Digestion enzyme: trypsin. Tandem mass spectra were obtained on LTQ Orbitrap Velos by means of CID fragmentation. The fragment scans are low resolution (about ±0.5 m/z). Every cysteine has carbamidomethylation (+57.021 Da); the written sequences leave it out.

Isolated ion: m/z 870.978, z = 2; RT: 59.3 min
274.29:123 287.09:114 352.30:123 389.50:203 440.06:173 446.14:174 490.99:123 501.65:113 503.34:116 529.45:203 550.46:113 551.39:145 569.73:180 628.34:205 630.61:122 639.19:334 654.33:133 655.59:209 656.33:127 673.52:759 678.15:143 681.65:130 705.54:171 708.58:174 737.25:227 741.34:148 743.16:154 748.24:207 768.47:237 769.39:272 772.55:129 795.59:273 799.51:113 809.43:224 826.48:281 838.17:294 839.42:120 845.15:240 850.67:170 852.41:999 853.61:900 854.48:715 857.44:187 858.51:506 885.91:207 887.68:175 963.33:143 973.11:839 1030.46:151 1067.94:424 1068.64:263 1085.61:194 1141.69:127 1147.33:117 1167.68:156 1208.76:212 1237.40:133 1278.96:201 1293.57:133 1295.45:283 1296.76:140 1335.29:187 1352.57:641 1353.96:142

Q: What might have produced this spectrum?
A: AEEALAALSLVNIGDVR - 99%

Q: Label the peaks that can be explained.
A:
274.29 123 y2
287.09 114 ?
352.30 123 ?
389.50 203 ?
440.06 173 ?
446.14 174 y4
490.99 123 ?
501.65 113 ?
503.34 116 ?
529.45 203 ?
550.46 113 ?
551.39 145 ?
569.73 180 ?
628.34 205 a7
630.61 122 ?
639.19 334 ?
654.33 133 ?
655.59 209 ?
656.33 127 b7
673.52 759 y6
678.15 143 ?
681.65 130 ?
705.54 171 ?
708.58 174 ?
737.25 227 ?
741.34 148 ?
743.16 154 ?
748.24 207 ?
768.47 237 ?
769.39 272 b8
772.55 129 y7
795.59 273 ?
799.51 113 ?
809.43 224 ?
826.48 281 ?
838.17 294 ?
839.42 120 ?
845.15 240 ?
850.67 170 ?
852.41 999 ?
853.61 900 ?
854.48 715 ?
857.44 187 ?
858.51 506 ?
885.91 207 ?
887.68 175 ?
963.33 143 ?
973.11 839 ?
1030.46 151 ?
1067.94 424 ?
1068.64 263 b11
1085.61 194 y10
1141.69 127 ?
1147.33 117 ?
1167.68 156 ?
1208.76 212 ?
1237.40 133 ?
1278.96 201 ?
1293.57 133 ?
1295.45 283 ?
1296.76 140 ?
1335.29 187 ?
1352.57 641 b14
1353.96 142 ?

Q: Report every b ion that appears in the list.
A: b7, b8, b11 and b14.

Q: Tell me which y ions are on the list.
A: y2, y4, y6, y7 and y10.

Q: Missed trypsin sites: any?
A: Zero.